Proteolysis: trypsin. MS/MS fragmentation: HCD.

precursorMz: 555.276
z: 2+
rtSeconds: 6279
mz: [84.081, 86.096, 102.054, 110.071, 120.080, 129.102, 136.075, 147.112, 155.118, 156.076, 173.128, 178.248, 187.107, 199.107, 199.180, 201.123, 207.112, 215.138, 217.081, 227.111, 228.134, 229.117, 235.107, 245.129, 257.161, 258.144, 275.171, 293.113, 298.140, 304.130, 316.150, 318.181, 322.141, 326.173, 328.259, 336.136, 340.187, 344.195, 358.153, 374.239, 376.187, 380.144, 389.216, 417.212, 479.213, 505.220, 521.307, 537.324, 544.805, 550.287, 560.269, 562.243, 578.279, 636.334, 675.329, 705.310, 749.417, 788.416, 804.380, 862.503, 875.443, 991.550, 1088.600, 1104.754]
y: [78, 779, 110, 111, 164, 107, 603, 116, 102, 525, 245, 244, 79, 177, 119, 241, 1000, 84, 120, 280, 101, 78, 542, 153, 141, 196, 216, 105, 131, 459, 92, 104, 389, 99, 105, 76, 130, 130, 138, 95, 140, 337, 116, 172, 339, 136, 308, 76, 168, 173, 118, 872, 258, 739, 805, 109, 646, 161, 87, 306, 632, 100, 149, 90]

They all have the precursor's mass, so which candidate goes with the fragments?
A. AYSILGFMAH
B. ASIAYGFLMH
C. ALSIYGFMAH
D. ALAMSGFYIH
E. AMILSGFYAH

Candidate A: AYSILGFMAH. Matched fragment ions of the b and y series: 10 for A, 1 for B, 5 for C, 1 for D and 2 for E.

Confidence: 99%
Fragment ions: 86.096 imm. L/I; 110.071 imm. H; 120.080 imm. F; 136.075 imm. Y; 156.076 y1+; 173.128 internal SI-CO; 201.123 internal SI; 207.112 a2+; 227.111 y2+; 235.107 b2+; 304.130 b3-H2O+; 318.181 internal LGF; 322.141 b3+; 336.136 internal GFM; 358.153 y3+; 417.212 b4-H2O+; 505.220 y4+; 562.243 y5+; 675.329 y6+; 788.416 y7+; 875.443 y8+